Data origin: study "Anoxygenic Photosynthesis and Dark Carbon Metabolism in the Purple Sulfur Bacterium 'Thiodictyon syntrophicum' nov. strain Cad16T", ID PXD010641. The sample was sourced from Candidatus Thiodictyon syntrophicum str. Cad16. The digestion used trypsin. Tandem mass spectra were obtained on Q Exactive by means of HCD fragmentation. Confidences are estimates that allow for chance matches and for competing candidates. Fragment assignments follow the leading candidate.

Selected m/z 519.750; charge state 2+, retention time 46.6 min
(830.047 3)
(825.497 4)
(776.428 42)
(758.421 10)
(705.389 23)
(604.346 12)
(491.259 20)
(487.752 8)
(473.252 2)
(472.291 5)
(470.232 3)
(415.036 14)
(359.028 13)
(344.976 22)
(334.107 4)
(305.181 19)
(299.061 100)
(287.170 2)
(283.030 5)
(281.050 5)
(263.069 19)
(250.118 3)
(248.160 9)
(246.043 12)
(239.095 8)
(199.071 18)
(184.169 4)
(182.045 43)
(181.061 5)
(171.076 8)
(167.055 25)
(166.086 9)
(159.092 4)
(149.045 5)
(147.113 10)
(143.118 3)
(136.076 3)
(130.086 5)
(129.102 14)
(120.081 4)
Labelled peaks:
y1 +K: 147.113
y2 +T: 248.160
y3 +G: 305.181
y4 +W: 491.259
y5 +L: 604.346
y6 +T: 705.389
y7 +A: 776.428
b2 +DM[Oxidation]: 263.069
b3 +A: 334.107
y1-H2O: 129.102
y1-NH3: 130.086
y3-H2O: 287.170
y4-H2O: 473.252
y7-H2O: 758.421
b2-CH4SO: 199.071
prec-CH4SO++: 487.752
W immonium: 159.092
Sequences that fit:
* DM[Oxidation]ATLWGTK: high, 99%
Matched intensity: 42%
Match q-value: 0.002
Protein: Sulfurtransferase (THSYN_22565, A0A2K8UD37)
Location: 71-79
Species: Candidatus Thiodictyon
Neutral mass: 1037.485 Da